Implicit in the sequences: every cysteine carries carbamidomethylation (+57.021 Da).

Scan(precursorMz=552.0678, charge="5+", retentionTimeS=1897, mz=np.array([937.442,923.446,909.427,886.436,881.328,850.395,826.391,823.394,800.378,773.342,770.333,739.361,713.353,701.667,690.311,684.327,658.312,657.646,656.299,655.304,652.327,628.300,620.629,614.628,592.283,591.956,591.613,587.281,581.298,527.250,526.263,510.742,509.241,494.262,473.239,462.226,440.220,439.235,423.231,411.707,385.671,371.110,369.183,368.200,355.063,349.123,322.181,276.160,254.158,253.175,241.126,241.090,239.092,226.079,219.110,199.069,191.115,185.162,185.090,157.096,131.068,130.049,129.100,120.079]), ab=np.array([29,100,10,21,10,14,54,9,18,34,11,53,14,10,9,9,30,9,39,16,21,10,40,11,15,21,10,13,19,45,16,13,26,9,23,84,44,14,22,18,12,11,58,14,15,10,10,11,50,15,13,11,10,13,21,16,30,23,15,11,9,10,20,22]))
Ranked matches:
1. RPNASENQSSGDRPSLHPSSASAFTR | highly likely
Chemical formula: C112H178N40O42; Theoretical neutral mass: 2755.3022 Da; Mass error: +0.1 ppm; Intensity explained: 48%; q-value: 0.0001; Precursor neutral mass: 2755.303 Da; Order not shown by the fragments: R1-P2, N7-Q8, S10-H17, T25-R26
Identified fragments:
120.079	imm(F)
254.158	b2
276.160	y2
368.200	b3
369.183	int DRP
423.231	y3
439.235	b4
462.226	y9++
494.262	y4
509.241	b5-NH3
526.263	b5
581.298	y5
591.613	y17+++
620.629	y18+++
652.327	y6
655.304	b6
739.361	y7
773.342	y22+++
826.391	y8
923.446	y9

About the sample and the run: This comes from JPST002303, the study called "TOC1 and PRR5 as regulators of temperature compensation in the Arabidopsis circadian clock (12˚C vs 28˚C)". In terms of species, the sample is from Arabidopsis thaliana. Enzyme: trypsin. The peptide ions were fragmented by HCD; the mass spectrometer was Orbitrap Exploris 480.